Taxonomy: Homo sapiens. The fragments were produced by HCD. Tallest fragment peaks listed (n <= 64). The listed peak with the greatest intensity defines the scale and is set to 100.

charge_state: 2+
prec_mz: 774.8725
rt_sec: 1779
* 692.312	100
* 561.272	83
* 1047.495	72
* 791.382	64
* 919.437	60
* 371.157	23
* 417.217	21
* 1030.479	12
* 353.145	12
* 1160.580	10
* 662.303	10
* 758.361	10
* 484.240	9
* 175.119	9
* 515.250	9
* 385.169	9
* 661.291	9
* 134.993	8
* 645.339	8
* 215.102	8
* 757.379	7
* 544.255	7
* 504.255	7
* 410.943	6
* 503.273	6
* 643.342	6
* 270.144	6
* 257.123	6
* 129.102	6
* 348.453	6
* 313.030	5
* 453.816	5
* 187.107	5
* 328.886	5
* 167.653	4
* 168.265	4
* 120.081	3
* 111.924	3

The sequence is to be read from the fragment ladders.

Charge 2+ and m/z 774.8725 put the neutral mass of the precursor at 1547.730 Da.

y series from the C-terminal end, starting value H2O + H+ (19.018):
y1 175.119: +156.101 = R
y(n) 417.217: +242.098 = tentatively N + Q, order unknown
y(n) 504.255: +87.038 = S
y(n) 561.272: +57.017 = G
y(n) 692.312: +131.040 = M
y(n) 791.382: +99.070 = V
y(n) 919.437: +128.055 = Q
y(n) 1047.495: +128.058 = Q
y(n) 1160.580: +113.085 = L/I
Subtracting the last y ion from MH+: 388.16 = a gap (residues unknown)

b series, N-terminal residue first, counted from a proton (1.007):
b2 215.102: +214.095 = tentatively D + V, order unknown
b(n) 758.361: +543.259 = a gap (residues unknown)

b 215.102 plus y 1160.580 differs from the neutral mass plus two protons by 174.06 = perhaps S + S

Reading, N- to C-terminus: [214.095][174.06]LQQVMGS[242.098]R (unresolved stretches are given as masses). L = Leu or Ile.

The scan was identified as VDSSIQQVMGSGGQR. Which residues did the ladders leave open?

The gap of 214.095 is VD, calculated 214.095.
The gap of 174.06 is SS, calculated 174.064.
The gap of 242.098 is GGQ, calculated 242.102.
The whole peptide comes to 1547.736 Da, against 1547.730 measured.

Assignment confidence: near certain, 99%
Identified fragments:
  175.119 y1
  187.107 a2
  215.102 b2
  257.123 int. QQ
  371.157 b4-H2O
  417.217 y4
  484.240 b5-H2O
  504.255 y5
  515.250 y10-H2O^2+
  544.255 y6-NH3
  561.272 y6
  692.312 y7
  758.361 b7
  791.382 y8
  919.437 y9
  1030.479 y10-NH3
  1047.495 y10
  1160.580 y11